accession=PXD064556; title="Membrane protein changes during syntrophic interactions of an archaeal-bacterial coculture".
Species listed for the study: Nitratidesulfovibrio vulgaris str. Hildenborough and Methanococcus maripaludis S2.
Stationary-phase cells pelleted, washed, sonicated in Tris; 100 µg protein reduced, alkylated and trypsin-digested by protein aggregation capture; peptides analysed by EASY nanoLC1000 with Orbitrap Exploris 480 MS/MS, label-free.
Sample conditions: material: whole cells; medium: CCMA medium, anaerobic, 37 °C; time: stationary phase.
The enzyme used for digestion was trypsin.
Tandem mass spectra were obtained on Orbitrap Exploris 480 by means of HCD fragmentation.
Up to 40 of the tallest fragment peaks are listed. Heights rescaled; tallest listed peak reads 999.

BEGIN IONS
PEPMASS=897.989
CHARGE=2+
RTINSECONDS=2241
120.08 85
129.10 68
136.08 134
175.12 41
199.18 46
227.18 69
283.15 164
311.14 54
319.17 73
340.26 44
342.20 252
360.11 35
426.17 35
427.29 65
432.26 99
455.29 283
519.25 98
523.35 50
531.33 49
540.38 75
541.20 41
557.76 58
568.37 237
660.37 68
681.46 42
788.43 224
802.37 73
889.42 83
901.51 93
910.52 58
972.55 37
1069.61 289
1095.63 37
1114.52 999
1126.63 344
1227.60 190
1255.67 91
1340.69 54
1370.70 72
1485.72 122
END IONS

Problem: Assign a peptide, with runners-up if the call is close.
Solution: LLDLLLPQSPADGGETR
Match confidence: secure

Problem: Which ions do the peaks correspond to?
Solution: 175.12 (y1), 199.18 (a2), 227.18 (b2), 340.26 (internal-LLL), 342.20 (b3), 427.29 (a4), 455.29 (b4), 519.25 (y5), 540.38 (a5), 557.76 (y11++), 568.37 (b5), 681.46 (b6), 802.37 (y8), 1114.52 (y11), 1227.60 (y12), 1340.69 (y13)
Probably mixed in: YFDDEGPAIQEVLSGR (2+), giving 311.14 (b2), 319.17 (y3), 426.17 (b3), 432.26 (y4), 531.33 (y5), 541.20 (b4), 660.37 (y6), 788.43 (y7), 901.51 (y8), 972.55 (y9), 1069.61 (y10), 1126.63 (y11), 1255.67 (y12), 1370.70 (y13), 1485.72 (y14)